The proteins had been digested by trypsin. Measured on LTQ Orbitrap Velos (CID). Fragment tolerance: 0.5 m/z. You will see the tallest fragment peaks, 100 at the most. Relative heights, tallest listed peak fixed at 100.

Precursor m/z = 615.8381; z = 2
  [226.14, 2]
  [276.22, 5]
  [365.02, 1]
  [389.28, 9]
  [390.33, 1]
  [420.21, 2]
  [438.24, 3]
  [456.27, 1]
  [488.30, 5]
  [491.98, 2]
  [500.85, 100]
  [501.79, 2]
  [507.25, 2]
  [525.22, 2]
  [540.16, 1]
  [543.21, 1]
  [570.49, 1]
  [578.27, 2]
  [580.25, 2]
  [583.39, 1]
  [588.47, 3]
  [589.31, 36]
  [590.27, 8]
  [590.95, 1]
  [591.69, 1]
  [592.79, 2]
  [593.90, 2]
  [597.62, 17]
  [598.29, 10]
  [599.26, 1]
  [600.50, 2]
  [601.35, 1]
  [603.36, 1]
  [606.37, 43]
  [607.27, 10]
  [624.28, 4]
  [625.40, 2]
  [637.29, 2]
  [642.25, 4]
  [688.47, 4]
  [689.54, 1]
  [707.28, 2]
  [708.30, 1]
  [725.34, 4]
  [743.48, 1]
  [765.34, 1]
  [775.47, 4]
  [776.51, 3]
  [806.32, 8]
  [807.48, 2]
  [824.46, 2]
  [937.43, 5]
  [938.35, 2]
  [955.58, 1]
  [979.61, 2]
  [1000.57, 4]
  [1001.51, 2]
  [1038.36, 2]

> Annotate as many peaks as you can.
{"y2+": 276.22, "y3+": 389.28, "y4+": 488.30, "y5+": 589.31, "y6+": 688.47, "y7+": 775.47, "y9+": 1000.57, "y9++": 500.85, "b6+": 642.25, "y9-H2O++": 491.98, "b4-H2O+": 438.24, "b5-H2O+": 525.22, "b6-H2O+": 624.28, "b7-H2O+": 725.34, "b9-H2O+": 937.43, "precursor-H2O++": 606.37, "y3+ 13C": 390.33, "y5+ 13C": 590.27, "y6+ 13C": 689.54, "y7+ 13C": 776.51, "b9-H2O+ 13C": 938.35, "y9+ 13C": 1001.51}

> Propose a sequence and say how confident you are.
ETPQSVTVITR (prob. 0.99)

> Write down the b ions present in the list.
b6.

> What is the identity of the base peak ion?
The peak at m/z 500.85 comes from y9++, that is, the last 9 residues (PQSVTVITR), charge 2+.

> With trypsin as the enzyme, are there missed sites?
No, none.